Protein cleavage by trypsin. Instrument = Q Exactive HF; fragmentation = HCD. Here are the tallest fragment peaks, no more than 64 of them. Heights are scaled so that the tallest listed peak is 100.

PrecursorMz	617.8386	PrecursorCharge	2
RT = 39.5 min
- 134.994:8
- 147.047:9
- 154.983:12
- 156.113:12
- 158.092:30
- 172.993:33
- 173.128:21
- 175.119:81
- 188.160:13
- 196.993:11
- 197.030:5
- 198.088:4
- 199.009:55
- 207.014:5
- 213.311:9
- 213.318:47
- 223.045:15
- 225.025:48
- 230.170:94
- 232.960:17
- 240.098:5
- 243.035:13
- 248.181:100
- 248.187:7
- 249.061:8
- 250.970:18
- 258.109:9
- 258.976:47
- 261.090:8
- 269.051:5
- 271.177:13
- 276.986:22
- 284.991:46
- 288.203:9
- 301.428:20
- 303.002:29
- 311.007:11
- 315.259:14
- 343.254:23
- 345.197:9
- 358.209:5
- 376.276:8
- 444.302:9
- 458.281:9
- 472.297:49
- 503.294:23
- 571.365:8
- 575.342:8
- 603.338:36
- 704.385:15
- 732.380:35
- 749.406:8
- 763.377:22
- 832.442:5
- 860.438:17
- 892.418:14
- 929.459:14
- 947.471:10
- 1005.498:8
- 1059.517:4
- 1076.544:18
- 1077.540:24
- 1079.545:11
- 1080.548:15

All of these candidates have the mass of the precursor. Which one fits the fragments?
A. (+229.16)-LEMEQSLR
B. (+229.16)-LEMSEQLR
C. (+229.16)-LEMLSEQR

It's A: (+229.16)-LEMEQSLR.

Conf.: secure
Explained peaks:
158.092  y1-NH3
175.119  y1
230.170  intact tag
271.177  y2-NH3
288.203  y2
315.259  a1
343.254  b1
358.209  y3-NH3
444.302  a2
472.297  b2
503.294  y4
575.342  a3
603.338  b3
704.385  a4
732.380  b4
763.377  y6
832.442  a5
860.438  b5
892.418  y7
929.459  b6-H2O
947.471  b6